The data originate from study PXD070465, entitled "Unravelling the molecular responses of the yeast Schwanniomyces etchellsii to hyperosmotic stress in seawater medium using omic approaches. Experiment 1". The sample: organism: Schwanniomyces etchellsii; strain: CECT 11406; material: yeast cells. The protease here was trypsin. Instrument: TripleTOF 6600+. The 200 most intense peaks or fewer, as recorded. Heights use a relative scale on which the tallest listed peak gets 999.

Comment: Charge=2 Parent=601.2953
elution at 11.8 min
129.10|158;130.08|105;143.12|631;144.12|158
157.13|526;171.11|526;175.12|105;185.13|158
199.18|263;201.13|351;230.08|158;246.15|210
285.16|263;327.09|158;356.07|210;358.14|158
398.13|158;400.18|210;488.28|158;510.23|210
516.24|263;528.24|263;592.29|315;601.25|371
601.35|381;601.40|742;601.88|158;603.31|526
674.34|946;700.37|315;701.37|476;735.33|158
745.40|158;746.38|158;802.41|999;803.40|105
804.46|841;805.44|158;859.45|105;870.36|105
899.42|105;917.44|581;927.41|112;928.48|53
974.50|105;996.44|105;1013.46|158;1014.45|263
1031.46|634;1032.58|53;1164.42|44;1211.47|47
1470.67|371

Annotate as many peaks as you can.
175.12: y1+
488.28: y4+
603.31: y5+
674.34: y6+
802.41: y8+
917.44: y9+
1031.46: y10+
516.24: y10++
171.11: b2+
285.16: b3+
400.18: b4+
528.24: b6+
899.42: y9-H2O+
1013.46: y10-H2O+
1014.45: y10-NH3+
510.23: b6-H2O+
143.12: a2+
592.29: p-H2O++
358.14: NDGA internal
144.12: a2+ isotope

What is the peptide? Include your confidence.
GINDGAADIEAR
Reliability: 99%
Lower-ranked matches: none

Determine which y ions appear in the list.
y1, y4, y5, y6, y8, y9 and y10.

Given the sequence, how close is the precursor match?
The error is +2.1 ppm relative to the theoretical m/z of 601.2940.

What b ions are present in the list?
b2, b3, b4 and b6.